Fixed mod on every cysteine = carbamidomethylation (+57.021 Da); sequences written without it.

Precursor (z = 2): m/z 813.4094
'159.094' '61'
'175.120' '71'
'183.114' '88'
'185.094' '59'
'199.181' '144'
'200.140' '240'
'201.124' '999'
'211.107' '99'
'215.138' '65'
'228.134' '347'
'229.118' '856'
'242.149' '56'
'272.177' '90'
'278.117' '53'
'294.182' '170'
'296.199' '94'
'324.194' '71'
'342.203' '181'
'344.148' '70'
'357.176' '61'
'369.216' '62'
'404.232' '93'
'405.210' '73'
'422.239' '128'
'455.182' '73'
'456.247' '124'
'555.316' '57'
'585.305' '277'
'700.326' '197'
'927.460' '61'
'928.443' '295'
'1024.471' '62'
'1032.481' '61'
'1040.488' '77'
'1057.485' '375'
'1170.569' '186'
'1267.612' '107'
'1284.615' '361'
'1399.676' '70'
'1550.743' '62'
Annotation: 294.182 is y2 | 422.239 is y3 | 585.305 is y4 | 700.326 is y5 | 928.443 is y7 | 1057.485 is y8 | 1170.569 is y9 | 1284.615 is y10 | 229.118 is b2 | 342.203 is b3 | 456.247 is b4 | 404.232 is y3-H2O | 405.210 is y3-NH3 | 211.107 is b2-H2O | 324.194 is b3-H2O | 201.124 is a2 | 200.140 is internal IN-CO | 228.134 is internal IN | 344.148 is internal DLD | 357.176 is internal NLE
Suggested sequence: DLINLEDLDYQFK (0.99)
Formula: C74H112N16O25; Error: +3.6 ppm; Backbone bonds with an ion: 9 of 12; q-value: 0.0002

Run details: Sample conditions: organism: Plasmodium falciparum; strain: NF54; extract: streptavidin pull-down of biotinylated proteins; method: nanoLC-MS/MS Orbitrap Exploris 480 DDA positive mode. Proteins were digested with trypsin. Fragmentation: HCD.